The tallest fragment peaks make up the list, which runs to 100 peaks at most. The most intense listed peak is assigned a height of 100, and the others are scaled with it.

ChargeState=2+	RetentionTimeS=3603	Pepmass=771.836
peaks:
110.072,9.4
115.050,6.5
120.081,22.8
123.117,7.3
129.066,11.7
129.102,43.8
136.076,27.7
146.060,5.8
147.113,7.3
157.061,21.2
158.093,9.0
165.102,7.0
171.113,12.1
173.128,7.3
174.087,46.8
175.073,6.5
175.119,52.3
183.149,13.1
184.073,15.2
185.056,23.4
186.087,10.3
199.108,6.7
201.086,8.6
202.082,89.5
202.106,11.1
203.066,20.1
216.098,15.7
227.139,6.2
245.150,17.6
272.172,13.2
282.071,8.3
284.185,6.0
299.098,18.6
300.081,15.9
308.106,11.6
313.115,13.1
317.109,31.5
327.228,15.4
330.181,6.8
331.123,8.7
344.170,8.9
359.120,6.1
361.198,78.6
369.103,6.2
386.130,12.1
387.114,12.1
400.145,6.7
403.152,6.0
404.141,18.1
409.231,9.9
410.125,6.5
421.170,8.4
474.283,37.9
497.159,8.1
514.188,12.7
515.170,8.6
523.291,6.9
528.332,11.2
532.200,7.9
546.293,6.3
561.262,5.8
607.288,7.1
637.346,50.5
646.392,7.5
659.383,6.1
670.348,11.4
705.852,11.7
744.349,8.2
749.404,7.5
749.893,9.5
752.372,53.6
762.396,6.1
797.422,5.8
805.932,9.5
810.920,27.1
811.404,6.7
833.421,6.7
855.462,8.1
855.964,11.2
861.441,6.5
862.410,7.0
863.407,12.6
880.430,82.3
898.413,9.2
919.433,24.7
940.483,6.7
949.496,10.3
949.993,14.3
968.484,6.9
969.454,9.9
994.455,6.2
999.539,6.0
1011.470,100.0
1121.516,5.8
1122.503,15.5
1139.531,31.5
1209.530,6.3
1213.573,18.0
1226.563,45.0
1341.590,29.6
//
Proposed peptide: NSDSQMQDYIWR
Estimated probability: 99%
PTMs: none; Backbone bonds with an ion: 10 of 11; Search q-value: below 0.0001; From protein: Small ribosomal subunit protein uS2 (Esi_0110_0002, D7FHP2); Location: 31-42; Neutral mass: 1541.657 Da
Marked peaks: 175.119 is y1+, 361.198 is y2+, 474.283 is y3+, 637.346 is y4+, 752.372 is y5+, 880.430 is y6+, 1011.470 is y7+, 1139.531 is y8+, 1226.563 is y9+, 1341.590 is y10+, 202.082 is b2+, 317.109 is b3+, 404.141 is b4+, 532.200 is b5+, 158.093 is y1-NH3+, 344.170 is y2-NH3+, 863.407 is y6-NH3+, 1121.516 is y8-H2O+, 1122.503 is y8-NH3+, 561.262 is y8-H2O++, 1209.530 is y9-NH3+, 184.073 is b2-H2O+, 185.056 is b2-NH3+, 299.098 is b3-H2O+, 300.081 is b3-NH3+, 386.130 is b4-H2O+, 387.114 is b4-NH3+, 514.188 is b5-H2O+, 515.170 is b5-NH3+, 174.087 is a2+, 175.073 is int SD-CO, 203.066 is int SD, 216.098 is int SQ, 313.115 is int DSQ-H2O, 331.123 is int DSQ, 136.076 is immonium Y

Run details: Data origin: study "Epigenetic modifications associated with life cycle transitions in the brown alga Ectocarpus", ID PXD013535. Taxonomy: Ectocarpus siliculosus. Sample details: strain: Ec32; material: histones from isolated nuclei; extract: acid-extracted histones, SDS-PAGE gel band, protease digest. Protease used: trypsin. Precursors were fragmented using HCD; instrument: Q Exactive HF-X.